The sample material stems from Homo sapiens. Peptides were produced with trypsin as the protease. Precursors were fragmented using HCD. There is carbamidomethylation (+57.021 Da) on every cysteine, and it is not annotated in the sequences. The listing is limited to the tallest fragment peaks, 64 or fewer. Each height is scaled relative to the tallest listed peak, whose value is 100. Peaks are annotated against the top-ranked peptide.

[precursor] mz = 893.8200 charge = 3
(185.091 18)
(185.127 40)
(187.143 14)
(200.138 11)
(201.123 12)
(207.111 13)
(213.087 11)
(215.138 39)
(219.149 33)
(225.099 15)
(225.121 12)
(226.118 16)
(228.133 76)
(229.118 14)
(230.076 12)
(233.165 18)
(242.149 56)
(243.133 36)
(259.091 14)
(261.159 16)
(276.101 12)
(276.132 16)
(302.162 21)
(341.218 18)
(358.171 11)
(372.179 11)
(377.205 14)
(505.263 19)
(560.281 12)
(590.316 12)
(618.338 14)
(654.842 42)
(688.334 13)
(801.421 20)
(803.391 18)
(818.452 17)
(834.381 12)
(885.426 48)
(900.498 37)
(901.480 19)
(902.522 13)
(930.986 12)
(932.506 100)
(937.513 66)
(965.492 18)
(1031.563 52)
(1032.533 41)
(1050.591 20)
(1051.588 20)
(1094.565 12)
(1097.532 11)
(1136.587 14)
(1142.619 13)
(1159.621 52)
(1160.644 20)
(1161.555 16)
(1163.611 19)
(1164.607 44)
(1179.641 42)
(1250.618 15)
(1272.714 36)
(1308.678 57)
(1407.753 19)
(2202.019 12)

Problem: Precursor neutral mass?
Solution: Computed: 2678.438 Da. Method: (m/z − 1.00728) × 3.

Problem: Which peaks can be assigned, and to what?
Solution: a2 = 187.143 | internal-QV-CO = 200.138 | internal-SL = 201.123 | b2 = 215.138 | internal-EL-H2O = 225.121 | internal-QV = 228.133 | internal-EV = 229.118 | internal-LQ = 242.149 | internal-EL = 243.133 | internal-EE = 259.091 | internal-VLQ = 341.218 | internal-ELE = 372.179 | y3 = 377.205 | y4 = 505.263 | b11²⁺ = 590.316 | y5 = 618.338 | b12²⁺ = 654.842 | y7-NH3 = 801.421 | y7 = 818.452 | y8 = 932.506 | b9 = 937.513 | y9 = 1031.563 | b10 = 1050.591 | b10 M+1 = 1051.588 | y10-NH3 = 1142.619 | y10 = 1159.621 | b11 = 1179.641 | y11 = 1272.714 | b12 = 1308.678 | b13 = 1407.753

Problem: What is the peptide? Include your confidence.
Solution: LTPRPTAAELEEVLQVNSLIQTQ[+0.9840]K
Estimated probability: 95%

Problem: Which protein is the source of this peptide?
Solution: Extended synaptotagmin-1 (ESYT1, Q9BSJ8), residues 768 to 791.

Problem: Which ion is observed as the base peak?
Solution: The peak at m/z 932.506 is the ion y8, which here means the last 8 residues (NSLIQTQK), charge 1+.